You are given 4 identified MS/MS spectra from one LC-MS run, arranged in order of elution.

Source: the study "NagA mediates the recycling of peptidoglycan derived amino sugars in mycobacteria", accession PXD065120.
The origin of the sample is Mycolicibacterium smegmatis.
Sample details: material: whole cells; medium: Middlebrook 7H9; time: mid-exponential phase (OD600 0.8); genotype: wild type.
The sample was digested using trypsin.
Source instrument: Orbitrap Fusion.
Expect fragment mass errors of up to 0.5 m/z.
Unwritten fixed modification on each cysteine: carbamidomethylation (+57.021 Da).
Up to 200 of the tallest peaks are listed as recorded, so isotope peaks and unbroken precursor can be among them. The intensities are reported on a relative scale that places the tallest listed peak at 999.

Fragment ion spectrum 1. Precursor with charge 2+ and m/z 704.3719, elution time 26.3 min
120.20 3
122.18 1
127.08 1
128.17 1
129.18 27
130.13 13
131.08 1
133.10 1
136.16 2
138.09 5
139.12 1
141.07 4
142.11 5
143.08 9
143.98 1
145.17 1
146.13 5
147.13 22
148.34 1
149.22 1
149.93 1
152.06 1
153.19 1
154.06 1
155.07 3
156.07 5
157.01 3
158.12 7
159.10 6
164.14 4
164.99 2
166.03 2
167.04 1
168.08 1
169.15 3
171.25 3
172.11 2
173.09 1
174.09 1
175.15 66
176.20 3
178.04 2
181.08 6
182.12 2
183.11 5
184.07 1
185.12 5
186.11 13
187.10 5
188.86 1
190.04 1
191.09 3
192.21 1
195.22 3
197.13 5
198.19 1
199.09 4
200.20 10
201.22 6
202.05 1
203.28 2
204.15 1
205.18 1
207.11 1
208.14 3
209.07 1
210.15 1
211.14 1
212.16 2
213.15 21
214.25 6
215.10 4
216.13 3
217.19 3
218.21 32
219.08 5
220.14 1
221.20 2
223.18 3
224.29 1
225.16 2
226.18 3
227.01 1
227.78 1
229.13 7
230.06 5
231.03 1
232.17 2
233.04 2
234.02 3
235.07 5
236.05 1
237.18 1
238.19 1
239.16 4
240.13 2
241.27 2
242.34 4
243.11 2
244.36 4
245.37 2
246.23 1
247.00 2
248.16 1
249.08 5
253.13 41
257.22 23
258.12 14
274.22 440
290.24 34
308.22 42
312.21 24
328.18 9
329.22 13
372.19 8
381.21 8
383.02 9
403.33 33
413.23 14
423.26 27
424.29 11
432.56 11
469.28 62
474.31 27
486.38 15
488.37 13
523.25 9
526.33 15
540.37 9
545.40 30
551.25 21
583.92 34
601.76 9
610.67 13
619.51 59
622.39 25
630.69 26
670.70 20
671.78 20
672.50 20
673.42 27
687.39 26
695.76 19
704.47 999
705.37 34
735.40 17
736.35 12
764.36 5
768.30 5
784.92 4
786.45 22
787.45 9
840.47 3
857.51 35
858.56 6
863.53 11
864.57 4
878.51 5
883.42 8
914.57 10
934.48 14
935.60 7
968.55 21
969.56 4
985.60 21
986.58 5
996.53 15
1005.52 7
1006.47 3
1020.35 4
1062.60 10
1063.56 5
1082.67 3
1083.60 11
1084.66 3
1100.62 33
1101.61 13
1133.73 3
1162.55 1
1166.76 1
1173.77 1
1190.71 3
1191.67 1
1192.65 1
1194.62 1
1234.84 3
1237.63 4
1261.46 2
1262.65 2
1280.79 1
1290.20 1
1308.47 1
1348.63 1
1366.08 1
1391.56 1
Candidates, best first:
  GLHDQALQAAGQAK: 99%
Precursor mass error: +1.9 ppm
Protein's organism: Mycolicibacterium smegmatis
Observed mass: 1406.729 Da
Residues whose order the peaks leave open: G1-L2
Fragment ions: 129.18 y1-H2O, 143.08 a2, 147.13 y1, 200.20 y2-H2O, 218.21 y2, 290.24 b3-H2O, 308.22 b3, 329.22 y3-NH3, 403.33 y4, 423.26 b4, 474.31 y5, 523.25 a5, 545.40 y6, 551.25 b5, 619.51 y12++, 622.39 b6, 673.42 y7, 735.40 b7, 786.45 y8, 787.45 y8 M+1, 857.51 y9, 858.56 y9 M+1, 863.53 b8, 864.57 b8 M+1, 934.48 b9, 935.60 b9 M+1, 968.55 y10-NH3, 969.56 y10-NH3 M+1, 985.60 y10, 986.58 y10 M+1, 1062.60 b11, 1063.56 b11 M+1, 1083.60 y11-NH3, 1084.66 y11-NH3 M+1, 1100.62 y11, 1101.61 y11 M+1

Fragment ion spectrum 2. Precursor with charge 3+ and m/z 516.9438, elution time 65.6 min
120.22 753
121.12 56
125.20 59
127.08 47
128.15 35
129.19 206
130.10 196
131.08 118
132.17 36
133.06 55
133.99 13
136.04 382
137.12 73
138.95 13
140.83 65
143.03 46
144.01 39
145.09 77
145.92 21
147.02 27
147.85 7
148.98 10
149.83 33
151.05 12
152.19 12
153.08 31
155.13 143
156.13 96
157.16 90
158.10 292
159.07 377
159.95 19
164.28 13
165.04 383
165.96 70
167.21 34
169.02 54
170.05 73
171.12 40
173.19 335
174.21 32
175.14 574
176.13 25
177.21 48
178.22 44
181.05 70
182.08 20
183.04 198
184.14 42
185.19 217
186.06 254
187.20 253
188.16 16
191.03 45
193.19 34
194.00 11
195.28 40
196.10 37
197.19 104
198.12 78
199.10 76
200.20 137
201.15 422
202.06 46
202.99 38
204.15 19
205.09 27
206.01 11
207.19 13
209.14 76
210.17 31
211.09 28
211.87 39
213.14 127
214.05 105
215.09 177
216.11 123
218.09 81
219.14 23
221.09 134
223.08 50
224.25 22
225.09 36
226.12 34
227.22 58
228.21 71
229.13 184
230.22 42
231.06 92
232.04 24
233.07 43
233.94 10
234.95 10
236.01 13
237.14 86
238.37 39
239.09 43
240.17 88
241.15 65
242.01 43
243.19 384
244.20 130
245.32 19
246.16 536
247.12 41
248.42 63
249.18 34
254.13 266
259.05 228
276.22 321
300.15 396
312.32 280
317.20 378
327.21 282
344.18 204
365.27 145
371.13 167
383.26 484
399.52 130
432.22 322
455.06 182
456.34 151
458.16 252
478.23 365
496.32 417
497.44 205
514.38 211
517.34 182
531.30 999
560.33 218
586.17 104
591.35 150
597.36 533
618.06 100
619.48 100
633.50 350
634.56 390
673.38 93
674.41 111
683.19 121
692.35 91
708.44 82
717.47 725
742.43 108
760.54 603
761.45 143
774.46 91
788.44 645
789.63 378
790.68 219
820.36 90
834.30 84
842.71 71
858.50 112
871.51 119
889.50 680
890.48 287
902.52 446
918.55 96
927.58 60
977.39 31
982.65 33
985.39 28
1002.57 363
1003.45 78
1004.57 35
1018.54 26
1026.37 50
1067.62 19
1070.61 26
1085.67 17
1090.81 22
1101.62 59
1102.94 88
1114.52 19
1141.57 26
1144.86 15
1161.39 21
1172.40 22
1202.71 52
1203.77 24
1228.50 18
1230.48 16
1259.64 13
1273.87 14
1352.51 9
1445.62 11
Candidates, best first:
  FQATVLEYTLAHR: 99%
Precursor mass error: -0.0 ppm
Protein's organism: Mycolicibacterium smegmatis
Observed mass: 1547.810 Da
Residues whose order the peaks leave open: F1-Q2
Fragment ions: 120.22 F immonium, 136.04 Y immonium, 158.10 y1-NH3, 175.14 y1, 276.22 b2, 312.32 y2, 365.27 y3-H2O, 383.26 y3, 478.23 y4-H2O, 496.32 y4, 597.36 y5, 619.48 b11++, 742.43 y6-H2O, 760.54 y6, 761.45 y6 M+1, 871.51 y7-H2O, 889.50 y7, 890.48 y7 M+1, 1002.57 y8, 1003.45 y8 M+1, 1101.62 y9, 1202.71 y10, 1203.77 y10 M+1

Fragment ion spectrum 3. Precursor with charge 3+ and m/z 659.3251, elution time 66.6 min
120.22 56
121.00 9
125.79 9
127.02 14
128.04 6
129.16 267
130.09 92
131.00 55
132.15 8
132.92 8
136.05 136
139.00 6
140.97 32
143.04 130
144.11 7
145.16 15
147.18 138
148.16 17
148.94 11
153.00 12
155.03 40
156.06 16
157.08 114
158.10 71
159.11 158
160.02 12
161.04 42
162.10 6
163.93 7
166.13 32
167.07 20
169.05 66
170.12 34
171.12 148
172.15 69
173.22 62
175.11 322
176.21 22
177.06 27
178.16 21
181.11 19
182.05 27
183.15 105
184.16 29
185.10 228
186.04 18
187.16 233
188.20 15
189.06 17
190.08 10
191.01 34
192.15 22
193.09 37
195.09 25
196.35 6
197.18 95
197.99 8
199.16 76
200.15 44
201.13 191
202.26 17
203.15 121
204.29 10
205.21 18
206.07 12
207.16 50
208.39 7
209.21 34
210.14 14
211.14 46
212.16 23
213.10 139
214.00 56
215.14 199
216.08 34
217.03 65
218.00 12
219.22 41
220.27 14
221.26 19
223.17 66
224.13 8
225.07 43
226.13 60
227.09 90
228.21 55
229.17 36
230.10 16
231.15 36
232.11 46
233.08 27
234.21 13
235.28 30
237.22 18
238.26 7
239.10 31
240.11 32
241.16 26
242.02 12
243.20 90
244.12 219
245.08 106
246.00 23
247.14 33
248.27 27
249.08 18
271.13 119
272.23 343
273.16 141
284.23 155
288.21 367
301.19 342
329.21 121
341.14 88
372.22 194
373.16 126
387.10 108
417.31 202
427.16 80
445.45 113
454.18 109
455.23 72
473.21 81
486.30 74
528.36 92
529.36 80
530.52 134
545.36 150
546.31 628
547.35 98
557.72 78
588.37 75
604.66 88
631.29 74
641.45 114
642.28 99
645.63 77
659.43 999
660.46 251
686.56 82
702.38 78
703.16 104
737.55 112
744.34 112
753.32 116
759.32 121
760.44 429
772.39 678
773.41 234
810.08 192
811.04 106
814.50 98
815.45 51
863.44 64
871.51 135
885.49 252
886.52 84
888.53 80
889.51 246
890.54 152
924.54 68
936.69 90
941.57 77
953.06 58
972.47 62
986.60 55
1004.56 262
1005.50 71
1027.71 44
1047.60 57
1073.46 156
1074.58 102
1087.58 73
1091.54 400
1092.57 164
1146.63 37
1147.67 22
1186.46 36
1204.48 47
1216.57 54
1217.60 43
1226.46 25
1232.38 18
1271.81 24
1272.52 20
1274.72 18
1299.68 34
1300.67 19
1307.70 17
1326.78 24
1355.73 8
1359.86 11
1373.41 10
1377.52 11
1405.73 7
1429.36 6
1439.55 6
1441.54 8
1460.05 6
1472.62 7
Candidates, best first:
  YHATGELLSDETIEELR: 99%
Precursor mass error: +0.0 ppm
Protein's organism: Mycolicibacterium smegmatis
Observed mass: 1974.953 Da
Residues whose order the peaks leave open: Y1-H2, G5-L7, T12-I13
Fragment ions: 175.11 y1, 209.21 y3++, 237.22 b4++, 288.21 y2, 301.19 b2, 372.22 b3, 417.31 y3, 445.45 y7++, 473.21 b4, 528.36 y4-H2O, 546.31 y4, 547.35 y4 M+1, 631.29 a6, 641.45 y5-H2O, 760.44 y6, 772.39 b7, 773.41 b7 M+1, 871.51 y7-H2O, 885.49 b8, 886.52 b8 M+1, 889.51 y7, 890.54 y7 M+1, 972.47 b9, 1004.56 y8, 1005.50 y8 M+1, 1087.58 b10, 1091.54 y9, 1092.57 y9 M+1, 1216.57 b11, 1217.60 b11 M+1

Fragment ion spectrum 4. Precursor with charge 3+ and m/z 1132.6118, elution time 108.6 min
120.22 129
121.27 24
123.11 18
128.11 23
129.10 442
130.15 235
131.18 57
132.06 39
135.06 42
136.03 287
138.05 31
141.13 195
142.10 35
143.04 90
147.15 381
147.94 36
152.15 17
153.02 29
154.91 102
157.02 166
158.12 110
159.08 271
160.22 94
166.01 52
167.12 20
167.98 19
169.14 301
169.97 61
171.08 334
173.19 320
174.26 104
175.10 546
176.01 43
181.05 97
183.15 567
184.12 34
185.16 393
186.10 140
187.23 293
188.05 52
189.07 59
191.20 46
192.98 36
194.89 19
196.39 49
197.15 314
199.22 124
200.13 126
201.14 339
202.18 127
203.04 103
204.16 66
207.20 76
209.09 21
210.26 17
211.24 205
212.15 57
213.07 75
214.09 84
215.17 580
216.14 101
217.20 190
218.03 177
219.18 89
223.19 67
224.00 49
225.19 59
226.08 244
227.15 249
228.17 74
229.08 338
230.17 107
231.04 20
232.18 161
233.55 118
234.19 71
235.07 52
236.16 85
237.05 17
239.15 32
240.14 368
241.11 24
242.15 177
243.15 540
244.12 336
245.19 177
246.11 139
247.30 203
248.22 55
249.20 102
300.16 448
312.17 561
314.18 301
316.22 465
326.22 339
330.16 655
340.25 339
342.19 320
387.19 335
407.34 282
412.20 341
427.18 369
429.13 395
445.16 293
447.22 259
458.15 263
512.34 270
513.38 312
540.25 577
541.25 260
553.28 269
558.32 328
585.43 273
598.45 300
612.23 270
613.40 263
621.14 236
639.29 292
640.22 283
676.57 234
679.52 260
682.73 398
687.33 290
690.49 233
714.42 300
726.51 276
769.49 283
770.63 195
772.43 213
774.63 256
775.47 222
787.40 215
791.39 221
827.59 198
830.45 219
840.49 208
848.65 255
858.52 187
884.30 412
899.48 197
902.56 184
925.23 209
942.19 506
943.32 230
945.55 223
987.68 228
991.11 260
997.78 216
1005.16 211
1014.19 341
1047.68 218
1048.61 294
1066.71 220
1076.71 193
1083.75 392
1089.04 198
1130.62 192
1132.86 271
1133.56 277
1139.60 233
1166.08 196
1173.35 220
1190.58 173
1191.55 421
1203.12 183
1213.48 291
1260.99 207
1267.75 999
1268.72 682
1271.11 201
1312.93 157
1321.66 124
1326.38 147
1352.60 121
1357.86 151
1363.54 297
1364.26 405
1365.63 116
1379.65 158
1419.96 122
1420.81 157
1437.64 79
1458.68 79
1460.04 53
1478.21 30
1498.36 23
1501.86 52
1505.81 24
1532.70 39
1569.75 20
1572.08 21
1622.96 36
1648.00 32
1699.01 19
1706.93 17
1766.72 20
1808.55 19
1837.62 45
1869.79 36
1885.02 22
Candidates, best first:
  LESIDLGQDFLALVDYAHKPGALQAVLETLR: 90%
Precursor mass error: -0.0 ppm
Protein's organism: Mycolicibacterium smegmatis
Observed mass: 3394.814 Da
Residues whose order the peaks leave open: L1-E2, I4-D5, G7-Q8, D9-F10, L11-A12, V14-D15, Y16-A17, H18-K19, P20-V26, L27-L30
Fragment ions: 120.22 F immonium, 136.03 Y immonium, 175.10 y1, 215.17 a2, 225.19 b2-H2O, 243.15 b2, 312.17 b3-H2O, 316.22 y5++, 330.16 b3, 540.25 b5-H2O, 541.25 b5-H2O M+1, 558.32 b5, 884.30 y16++, 991.11 y18++, 1047.68 y19++, 1139.60 y21++, 1213.48 y22++ or b11-H2O, 1267.75 y12, 1268.72 y12 M+1, 1271.11 y23++, 1363.54 y25++, 1419.96 y26++, 1532.70 y14